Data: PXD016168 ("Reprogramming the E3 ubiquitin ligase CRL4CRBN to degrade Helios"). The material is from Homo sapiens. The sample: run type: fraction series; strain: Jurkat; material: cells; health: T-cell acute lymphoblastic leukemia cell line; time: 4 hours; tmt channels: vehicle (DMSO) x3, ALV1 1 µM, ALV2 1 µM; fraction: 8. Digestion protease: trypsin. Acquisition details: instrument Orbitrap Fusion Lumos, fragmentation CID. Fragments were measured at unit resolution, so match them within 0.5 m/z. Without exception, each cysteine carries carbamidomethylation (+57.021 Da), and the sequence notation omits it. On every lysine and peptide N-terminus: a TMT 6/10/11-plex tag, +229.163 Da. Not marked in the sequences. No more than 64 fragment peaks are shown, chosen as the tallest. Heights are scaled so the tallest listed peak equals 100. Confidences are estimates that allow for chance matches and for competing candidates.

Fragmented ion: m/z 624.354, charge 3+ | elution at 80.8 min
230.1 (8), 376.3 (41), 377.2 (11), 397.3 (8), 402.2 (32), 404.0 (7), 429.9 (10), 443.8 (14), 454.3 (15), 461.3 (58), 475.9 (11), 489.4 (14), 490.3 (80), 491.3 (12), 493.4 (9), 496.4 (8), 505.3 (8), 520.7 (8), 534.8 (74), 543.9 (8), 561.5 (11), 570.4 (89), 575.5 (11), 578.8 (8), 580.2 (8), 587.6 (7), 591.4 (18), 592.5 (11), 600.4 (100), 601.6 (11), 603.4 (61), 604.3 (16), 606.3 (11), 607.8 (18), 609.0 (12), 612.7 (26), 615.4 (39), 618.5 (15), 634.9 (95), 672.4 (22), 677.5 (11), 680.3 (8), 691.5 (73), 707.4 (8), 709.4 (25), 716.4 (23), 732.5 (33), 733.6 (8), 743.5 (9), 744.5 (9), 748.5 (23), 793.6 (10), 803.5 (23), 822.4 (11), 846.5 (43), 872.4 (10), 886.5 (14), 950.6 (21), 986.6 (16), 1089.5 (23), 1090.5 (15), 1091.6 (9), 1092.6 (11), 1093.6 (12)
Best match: SHPEIQFAEINK, very strong, 99%
Formula: C79[13C]8H137N19[15N]2O24
Calculated monoisotopic mass: 1870.0354 Da
Intensity explained: 58%
Backbone bonds with an ion: 9 of 11
Source protein: E3 ubiquitin-protein ligase DZIP3 (DZIP3, Q86Y13)
Position in protein: 624-635
Organism: Homo sapiens
Order not fixed by the main ion series: S1-H2, P3-E4
Ions assigned:
230.1 8 ?
376.3 41 y1+
377.2 11 y1+ 13C
397.3 8 b5++
402.2 32 y5++
404.0 7 ?
429.9 10 ?
443.8 14 ?
454.3 15 b2+
461.3 58 b6++
475.9 11 y6++
489.4 14 ?
490.3 80 y2+
491.3 12 y2+ 13C
493.4 9 ?
496.4 8 ?
505.3 8 ?
520.7 8 ?
534.8 74 b7++
543.9 8 ?
561.5 11 b8-H2O++
570.4 89 b8++
575.5 11 ?
578.8 8 ?
580.2 8 ?
587.6 7 y8-H2O++
591.4 18 ?
592.5 11 ?
600.4 100 ?
601.6 11 ?
603.4 61 y3+
604.3 16 y3+ 13C
606.3 11 ?
607.8 18 ?
609.0 12 ?
612.7 26 ?
615.4 39 ?
618.5 15 p-H2O+++
634.9 95 b9++
672.4 22 ?
677.5 11 ?
680.3 8 b4+
691.5 73 b10++
707.4 8 ?
709.4 25 y10++
716.4 23 ?
732.5 33 y4+
733.6 8 y4+ 13C
743.5 9 ?
744.5 9 ?
748.5 23 b11++
793.6 10 b5+
803.5 23 y5+
822.4 11 ?
846.5 43 ?
872.4 10 ?
886.5 14 ?
950.6 21 y6+
986.6 16 ?
1089.5 23 ?
1090.5 15 ?
1091.6 9 ?
1092.6 11 ?
1093.6 12 ?